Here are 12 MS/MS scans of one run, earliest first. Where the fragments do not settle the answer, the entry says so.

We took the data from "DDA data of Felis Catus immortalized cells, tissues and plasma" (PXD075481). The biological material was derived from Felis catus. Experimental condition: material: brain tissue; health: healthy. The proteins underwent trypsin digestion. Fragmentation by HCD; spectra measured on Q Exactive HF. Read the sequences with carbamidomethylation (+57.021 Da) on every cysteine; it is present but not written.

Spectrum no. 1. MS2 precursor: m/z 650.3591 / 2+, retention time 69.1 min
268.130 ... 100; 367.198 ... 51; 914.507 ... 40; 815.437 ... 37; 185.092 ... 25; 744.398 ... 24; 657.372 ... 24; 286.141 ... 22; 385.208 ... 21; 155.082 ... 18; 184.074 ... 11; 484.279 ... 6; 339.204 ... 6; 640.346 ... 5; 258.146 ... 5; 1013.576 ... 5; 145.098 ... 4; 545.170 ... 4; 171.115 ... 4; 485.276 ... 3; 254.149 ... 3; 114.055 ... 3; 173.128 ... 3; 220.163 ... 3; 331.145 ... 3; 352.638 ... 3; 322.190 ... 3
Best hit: unknown
Measured neutral mass: 1298.704 Da

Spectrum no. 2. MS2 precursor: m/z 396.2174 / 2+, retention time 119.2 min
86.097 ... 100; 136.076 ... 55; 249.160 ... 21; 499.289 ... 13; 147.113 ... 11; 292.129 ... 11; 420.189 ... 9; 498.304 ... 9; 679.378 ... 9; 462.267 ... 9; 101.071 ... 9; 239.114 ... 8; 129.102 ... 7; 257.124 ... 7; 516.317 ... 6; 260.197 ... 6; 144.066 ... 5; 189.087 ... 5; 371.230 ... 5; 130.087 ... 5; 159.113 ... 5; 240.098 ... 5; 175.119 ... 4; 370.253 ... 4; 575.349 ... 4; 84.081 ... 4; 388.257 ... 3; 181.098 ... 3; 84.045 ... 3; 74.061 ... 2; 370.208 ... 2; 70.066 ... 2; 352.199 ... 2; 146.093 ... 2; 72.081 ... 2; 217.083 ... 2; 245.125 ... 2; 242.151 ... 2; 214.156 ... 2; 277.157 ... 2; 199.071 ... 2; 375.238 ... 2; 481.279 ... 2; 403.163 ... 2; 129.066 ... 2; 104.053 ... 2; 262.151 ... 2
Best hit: DTLSISR
Chance of being right: 80%
Could also be: none of these (20%)
Measured neutral mass: 790.420 Da
Assigned peaks: 86.097 immonium L/I | 462.267 y4 | 189.087 a2 | 175.119 y1 | 575.349 y5 | 74.061 immonium T | 217.083 b2 | 245.125 y2-NH3 | 199.071 b2-H2O | 375.238 y3 | 262.151 y2

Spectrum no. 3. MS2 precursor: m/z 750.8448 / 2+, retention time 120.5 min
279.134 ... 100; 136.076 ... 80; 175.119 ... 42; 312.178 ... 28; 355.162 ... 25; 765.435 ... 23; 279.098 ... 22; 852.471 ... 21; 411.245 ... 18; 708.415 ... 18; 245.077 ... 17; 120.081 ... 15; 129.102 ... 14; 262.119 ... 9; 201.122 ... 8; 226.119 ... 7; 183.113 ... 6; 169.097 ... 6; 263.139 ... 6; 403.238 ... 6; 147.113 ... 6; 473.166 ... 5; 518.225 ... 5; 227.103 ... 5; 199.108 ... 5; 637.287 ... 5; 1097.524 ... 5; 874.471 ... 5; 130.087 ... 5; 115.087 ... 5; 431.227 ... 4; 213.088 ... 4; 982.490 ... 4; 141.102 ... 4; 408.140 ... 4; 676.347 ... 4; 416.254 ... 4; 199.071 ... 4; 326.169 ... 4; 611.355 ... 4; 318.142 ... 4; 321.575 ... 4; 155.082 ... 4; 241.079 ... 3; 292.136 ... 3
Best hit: unassigned
Measured neutral mass: 1499.675 Da

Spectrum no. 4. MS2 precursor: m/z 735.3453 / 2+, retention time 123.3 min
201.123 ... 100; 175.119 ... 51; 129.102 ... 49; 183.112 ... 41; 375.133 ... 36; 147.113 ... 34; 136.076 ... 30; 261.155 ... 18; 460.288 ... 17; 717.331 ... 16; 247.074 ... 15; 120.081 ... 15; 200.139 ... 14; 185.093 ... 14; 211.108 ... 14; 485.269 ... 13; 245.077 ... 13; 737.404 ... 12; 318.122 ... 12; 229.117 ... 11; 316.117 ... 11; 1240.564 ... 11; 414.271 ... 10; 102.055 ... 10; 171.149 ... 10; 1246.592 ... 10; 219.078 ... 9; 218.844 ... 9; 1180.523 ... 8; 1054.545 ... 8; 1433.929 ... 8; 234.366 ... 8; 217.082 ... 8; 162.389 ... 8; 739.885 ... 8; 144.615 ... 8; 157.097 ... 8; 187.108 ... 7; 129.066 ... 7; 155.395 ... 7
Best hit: not identified
Measured neutral mass: 1468.676 Da

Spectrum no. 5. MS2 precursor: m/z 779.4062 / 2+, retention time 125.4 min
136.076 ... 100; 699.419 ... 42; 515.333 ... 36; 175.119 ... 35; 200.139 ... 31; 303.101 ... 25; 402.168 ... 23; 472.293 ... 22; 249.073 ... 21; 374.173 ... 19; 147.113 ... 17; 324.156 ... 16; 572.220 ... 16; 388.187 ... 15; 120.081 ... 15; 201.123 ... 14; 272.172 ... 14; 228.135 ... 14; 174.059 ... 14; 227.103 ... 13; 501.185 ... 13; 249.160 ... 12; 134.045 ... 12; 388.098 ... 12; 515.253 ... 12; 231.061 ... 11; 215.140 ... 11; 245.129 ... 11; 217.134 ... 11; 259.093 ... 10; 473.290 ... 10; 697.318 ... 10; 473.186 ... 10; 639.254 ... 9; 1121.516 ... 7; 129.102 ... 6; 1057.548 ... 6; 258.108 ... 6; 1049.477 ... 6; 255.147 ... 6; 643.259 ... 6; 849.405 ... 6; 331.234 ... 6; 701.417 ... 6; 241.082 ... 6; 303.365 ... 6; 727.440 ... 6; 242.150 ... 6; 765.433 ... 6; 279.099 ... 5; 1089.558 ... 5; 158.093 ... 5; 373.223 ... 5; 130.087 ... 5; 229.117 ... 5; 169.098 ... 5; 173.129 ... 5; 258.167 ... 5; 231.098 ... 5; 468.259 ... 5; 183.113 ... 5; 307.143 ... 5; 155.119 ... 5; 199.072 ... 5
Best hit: (pyro)-QIYLTDNPEAVAIK
Chance of being right: 50%
Could also be: none of these (50%)
Measured neutral mass: 1556.798 Da
Assigned peaks: 136.076 immonium Y | 147.113 y1 | 388.187 b3 | 129.102 y1-H2O | 1057.548 y10 | 331.234 y3 | 727.440 y7 | 130.087 y1-NH3

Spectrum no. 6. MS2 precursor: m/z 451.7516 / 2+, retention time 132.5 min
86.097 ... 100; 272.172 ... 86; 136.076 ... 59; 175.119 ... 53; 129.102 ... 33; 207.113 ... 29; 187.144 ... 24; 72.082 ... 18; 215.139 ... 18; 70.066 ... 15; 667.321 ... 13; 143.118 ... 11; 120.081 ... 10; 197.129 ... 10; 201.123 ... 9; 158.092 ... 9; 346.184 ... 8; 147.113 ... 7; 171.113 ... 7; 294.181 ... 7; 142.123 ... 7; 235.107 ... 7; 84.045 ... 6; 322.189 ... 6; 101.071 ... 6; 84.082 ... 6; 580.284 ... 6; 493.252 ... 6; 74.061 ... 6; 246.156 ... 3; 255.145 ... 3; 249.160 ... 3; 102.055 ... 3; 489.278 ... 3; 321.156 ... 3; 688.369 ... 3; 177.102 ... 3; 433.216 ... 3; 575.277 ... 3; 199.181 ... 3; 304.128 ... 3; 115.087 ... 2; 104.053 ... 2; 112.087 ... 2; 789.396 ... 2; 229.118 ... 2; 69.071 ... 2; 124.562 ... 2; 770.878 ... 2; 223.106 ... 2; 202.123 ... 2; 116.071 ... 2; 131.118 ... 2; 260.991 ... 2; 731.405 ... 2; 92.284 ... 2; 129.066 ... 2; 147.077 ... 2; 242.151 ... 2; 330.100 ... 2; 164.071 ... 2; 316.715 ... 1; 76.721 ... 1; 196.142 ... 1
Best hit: ITLTSDPR
Chance of being right: 50%
Could also be: none of these (50%)
Measured neutral mass: 901.489 Da
Assigned peaks: 86.097 immonium L/I | 272.172 y2 | 175.119 y1 | 187.144 a2 | 215.139 b2 | 70.066 immonium P | 197.129 b2-H2O | 158.092 y1-NH3 | 74.061 immonium T | 255.145 y2-NH3 | 688.369 y6 | 575.277 y5 | 112.087 immonium R-NH3

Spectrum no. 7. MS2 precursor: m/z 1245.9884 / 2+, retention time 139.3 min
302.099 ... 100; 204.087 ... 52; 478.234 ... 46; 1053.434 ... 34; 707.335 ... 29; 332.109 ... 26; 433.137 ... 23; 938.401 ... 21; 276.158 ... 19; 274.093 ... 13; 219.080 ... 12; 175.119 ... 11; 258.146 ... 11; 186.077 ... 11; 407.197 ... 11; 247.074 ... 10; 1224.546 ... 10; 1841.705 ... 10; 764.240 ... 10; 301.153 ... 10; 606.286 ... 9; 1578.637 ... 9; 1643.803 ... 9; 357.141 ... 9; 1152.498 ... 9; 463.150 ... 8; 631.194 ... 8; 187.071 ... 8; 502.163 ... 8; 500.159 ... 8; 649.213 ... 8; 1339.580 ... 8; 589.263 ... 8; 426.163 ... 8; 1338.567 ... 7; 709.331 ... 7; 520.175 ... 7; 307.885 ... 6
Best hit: no confident match
Measured neutral mass: 2489.962 Da

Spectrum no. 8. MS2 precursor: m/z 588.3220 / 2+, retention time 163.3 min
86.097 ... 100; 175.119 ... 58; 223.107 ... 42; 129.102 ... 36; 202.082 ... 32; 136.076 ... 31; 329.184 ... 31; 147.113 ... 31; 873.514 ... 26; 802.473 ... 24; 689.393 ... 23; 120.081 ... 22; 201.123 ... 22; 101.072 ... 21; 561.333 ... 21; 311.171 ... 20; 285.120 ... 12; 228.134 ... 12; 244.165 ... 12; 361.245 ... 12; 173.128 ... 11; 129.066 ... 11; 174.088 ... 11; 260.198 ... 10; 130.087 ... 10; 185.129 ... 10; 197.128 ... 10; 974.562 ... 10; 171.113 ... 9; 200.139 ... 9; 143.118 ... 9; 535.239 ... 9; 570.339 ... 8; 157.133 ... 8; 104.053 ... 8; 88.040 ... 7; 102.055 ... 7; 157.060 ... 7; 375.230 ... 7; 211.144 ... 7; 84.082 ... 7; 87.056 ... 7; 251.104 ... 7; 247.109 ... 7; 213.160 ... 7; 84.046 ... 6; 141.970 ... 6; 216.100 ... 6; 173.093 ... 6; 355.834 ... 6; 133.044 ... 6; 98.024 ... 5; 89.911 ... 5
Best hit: NSTALQSVSLR
Chance of being right: 98%
Calculated monoisotopic mass: 1174.6306 Da
Bonds covered: 7 of 10
Measured neutral mass: 1174.629 Da
Assigned peaks: 86.097 immonium L/I | 175.119 y1 | 202.082 b2 | 873.514 y8 | 802.473 y7 | 689.393 y6 | 101.072 immonium Q | 561.333 y5 | 285.120 b3-H2O | 174.088 a2 | 974.562 y9 | 375.230 y3 | 87.056 a1 | 84.046 immonium Q-NH3

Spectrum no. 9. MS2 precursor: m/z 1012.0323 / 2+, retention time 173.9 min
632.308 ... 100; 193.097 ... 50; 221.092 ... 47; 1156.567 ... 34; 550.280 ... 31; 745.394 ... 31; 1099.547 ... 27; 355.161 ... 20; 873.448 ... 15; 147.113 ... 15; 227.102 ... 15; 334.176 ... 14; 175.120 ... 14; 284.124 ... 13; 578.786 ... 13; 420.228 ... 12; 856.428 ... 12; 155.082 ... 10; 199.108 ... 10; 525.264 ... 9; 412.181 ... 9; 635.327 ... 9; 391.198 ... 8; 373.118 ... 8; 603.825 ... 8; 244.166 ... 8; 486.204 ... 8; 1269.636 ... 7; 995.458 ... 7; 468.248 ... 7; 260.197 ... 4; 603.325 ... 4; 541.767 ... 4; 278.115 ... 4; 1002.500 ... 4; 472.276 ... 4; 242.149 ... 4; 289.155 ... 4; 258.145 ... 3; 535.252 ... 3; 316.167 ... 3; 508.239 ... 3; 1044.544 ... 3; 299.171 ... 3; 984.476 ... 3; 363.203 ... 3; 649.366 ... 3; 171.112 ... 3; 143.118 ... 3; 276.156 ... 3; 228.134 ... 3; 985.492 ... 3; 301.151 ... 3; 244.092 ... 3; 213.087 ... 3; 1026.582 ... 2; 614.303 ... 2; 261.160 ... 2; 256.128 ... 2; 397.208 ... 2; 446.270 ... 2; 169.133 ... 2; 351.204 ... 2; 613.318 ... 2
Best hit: no confident match
Measured neutral mass: 2022.050 Da

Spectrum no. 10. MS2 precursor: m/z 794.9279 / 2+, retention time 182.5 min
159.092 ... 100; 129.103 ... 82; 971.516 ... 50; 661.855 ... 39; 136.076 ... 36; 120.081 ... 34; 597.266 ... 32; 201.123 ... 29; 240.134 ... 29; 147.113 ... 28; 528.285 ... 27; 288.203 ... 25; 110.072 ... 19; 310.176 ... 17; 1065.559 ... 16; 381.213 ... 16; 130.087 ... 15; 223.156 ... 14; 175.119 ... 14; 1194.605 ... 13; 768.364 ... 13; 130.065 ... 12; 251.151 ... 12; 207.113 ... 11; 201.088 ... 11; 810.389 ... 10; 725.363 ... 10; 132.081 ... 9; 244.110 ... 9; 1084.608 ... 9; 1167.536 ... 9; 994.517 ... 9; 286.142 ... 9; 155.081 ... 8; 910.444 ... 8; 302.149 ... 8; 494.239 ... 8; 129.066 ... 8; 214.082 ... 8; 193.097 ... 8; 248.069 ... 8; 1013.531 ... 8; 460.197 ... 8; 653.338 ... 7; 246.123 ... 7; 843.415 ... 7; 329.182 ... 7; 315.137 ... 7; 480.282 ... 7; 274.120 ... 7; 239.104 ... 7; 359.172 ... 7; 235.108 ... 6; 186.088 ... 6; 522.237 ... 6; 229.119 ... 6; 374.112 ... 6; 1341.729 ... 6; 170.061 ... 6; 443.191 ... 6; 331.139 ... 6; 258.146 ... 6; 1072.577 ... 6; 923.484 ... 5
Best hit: no reliable match
Measured neutral mass: 1587.841 Da

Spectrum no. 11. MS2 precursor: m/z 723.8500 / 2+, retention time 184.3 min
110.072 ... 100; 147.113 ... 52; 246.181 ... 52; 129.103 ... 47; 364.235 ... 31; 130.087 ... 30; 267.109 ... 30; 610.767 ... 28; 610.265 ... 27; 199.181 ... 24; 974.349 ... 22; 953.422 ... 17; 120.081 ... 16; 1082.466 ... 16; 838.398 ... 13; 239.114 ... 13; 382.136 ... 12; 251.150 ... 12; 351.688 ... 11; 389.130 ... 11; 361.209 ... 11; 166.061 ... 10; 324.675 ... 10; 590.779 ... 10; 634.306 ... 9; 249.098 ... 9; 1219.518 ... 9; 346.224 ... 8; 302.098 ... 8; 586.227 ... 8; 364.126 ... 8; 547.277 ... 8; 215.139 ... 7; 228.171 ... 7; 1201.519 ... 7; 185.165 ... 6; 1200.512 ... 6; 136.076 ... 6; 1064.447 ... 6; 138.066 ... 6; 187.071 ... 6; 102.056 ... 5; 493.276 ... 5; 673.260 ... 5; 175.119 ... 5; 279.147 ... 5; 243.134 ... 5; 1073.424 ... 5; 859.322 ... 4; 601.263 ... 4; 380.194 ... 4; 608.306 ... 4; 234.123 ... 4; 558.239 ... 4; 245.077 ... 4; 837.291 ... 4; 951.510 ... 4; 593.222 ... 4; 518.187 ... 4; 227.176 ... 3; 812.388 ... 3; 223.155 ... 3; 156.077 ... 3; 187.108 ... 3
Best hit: not identified
Measured neutral mass: 1445.685 Da

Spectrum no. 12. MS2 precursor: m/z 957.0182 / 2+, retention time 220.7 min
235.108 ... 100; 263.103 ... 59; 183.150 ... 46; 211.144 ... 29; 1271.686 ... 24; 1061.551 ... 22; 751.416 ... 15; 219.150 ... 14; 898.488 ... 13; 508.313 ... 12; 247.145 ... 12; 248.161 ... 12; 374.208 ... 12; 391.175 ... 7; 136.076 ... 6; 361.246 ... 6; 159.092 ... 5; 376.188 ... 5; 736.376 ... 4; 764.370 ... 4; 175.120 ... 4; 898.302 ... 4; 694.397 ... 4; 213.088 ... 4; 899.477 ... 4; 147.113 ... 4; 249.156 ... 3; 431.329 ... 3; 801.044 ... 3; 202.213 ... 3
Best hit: unidentified
Measured neutral mass: 1912.022 Da